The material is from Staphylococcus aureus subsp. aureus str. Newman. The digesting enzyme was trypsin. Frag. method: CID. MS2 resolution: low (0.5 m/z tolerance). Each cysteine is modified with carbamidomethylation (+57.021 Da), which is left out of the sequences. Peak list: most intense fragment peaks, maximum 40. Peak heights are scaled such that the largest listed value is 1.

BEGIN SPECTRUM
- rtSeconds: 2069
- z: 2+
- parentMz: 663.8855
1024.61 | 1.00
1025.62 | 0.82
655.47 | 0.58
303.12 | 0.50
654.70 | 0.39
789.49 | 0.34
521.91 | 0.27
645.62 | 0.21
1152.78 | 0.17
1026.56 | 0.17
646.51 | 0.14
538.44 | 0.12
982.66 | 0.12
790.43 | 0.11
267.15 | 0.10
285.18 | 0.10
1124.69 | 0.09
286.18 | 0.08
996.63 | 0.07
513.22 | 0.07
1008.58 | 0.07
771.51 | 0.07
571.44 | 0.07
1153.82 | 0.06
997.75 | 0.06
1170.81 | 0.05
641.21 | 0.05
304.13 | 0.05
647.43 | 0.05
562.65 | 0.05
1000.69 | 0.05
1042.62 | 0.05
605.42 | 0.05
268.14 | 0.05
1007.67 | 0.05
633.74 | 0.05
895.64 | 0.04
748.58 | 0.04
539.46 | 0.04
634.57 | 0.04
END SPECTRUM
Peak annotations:
y2	303.12
y6	789.49
y8	1042.62
y8++	521.91
y9++	571.44
b3	285.18
b5	538.44
b7	748.58
b8	895.64
b9	1024.61
b10	1152.78
y6-H2O	771.51
b3-H2O	267.15
b9-NH3	1007.67
a9	996.63
y9-NH3 or a10	1124.69
prec-H2O++	654.70
b5 isotope	539.46
y6 isotope	790.43
b9 isotope	1025.62
b10 isotope	1153.82
Leading candidate: GKVPRPIFEQR, very high
Molecular formula: C60H99N19O15 | Monoisotopic mass: 1325.7568 Da | Mass error: -0.3 ppm | Matched intensity: 69% | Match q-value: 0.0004 | Source protein: Trigger factor (tig, A6QHK9) | Species: Staphylococcus aureus | Precursor neutral mass: 1325.756 Da | Residues whose order the peaks leave open: G1-K2, P4-R5, P6-I7